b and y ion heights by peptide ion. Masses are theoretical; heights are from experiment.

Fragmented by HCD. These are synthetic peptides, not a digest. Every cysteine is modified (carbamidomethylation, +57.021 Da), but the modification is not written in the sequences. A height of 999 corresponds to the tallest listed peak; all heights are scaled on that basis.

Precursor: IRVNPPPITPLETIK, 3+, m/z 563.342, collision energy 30
147.113 397 y1
260.197 197 y2
290.682 300 b5++
339.208 999 b6++
350.716 293 y6++
387.735 812 b7++
444.277 150 b8++
494.801 183 b9++
543.327 75 b10++
554.834 416 y10++
580.357 772 b5
603.361 57 y11++
603.371 57 y5
700.424 651 y6
801.472 487 y7
887.546 203 b8
914.556 148 y8
1011.608 242 y9

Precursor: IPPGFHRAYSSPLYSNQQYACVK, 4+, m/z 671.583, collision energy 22
136.075 390 immonium Y
147.113 168 y1
211.144 236 b2
246.181 102 y2
320.660 51 y5++
384.689 45 y6++
406.212 193 y3
437.560 29 b12+++
448.718 113 y7++
475.254 22 b13+++
477.249 435 y4
505.740 137 y8++
520.277 27 b9++
529.609 77 b14+++
549.256 114 y9++
558.619 86 b15+++
596.634 127 b16+++
607.309 160 b11++
630.788 54 y10++
639.320 509 b17+++
640.312 999 y5
655.836 90 b12++
682.006 183 b18+++
712.378 979 b13++
736.360 81 b19+++
760.039 28 b20+++
768.371 517 y6
793.909 725 b14++
813.383 53 b21+++
825.062 173 y21+++
837.425 329 b15++
846.406 40 b22+++
857.413 22 y22+++
894.447 216 b16++
896.429 183 y7
958.476 130 b17++
1010.472 85 y8
1022.505 105 b18++
1097.504 100 y9
1213.611 20 b11

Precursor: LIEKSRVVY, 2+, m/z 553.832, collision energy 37
182.081 334 y1
227.175 156 b2
364.227 73 b6++
440.748 74 y7++
497.290 75 y8++
536.319 56 y4
623.351 225 y5
751.446 364 y6
880.489 999 y7
993.573 116 y8

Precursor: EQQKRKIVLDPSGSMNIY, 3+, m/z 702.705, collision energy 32
182.081 300 y1
258.108 17 b2
295.165 101 y2
386.167 9 b3
409.208 5 y3
456.275 14 b7++
505.809 32 b8++
562.351 40 b9++
619.864 216 b10++
668.391 23 b11++
670.363 18 b5
711.907 87 b12++
740.418 143 b13++
783.934 517 b14++
798.458 13 b6
849.454 394 b15++
906.475 999 b16++
911.542 33 b7
963.017 99 b17++
1010.611 35 b8
1123.695 45 b9
1238.722 246 b10